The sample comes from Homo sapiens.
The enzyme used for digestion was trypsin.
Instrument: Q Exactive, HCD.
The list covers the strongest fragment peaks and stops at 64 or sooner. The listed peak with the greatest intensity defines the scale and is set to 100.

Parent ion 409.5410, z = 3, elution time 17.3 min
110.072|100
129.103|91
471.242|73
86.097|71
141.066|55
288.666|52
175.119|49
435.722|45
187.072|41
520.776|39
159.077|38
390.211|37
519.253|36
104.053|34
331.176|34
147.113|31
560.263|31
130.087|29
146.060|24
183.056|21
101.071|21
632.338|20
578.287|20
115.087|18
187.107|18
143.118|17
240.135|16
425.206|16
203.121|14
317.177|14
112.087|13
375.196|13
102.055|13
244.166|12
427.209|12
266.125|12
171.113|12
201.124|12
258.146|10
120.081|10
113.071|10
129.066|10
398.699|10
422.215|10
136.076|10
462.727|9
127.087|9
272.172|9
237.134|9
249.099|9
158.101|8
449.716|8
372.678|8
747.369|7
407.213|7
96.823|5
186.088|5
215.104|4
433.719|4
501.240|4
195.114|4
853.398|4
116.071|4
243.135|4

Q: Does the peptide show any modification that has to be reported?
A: Yes (carbamidomethylation on C9).

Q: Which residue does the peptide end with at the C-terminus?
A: Arginine, symbol R.

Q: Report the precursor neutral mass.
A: The value is 1225.601 Da, the product of (m/z − 1.00728) and 3.

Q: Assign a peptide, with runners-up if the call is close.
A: ADVAGPRPC(cam)QR
Confidence: 0.99
Not ruled out: n/a

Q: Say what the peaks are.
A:
101.071 → imm(Q)
112.087 → imm(R-17)
159.077 → a2
175.119 → y1
187.072 → b2
258.146 → a3
398.699 → y6-17^2
407.213 → y6^2
427.209 → y7-17^2
435.722 → y7^2
462.727 → b9^2
471.242 → y8^2
520.776 → y9^2
560.263 → y4
578.287 → y10^2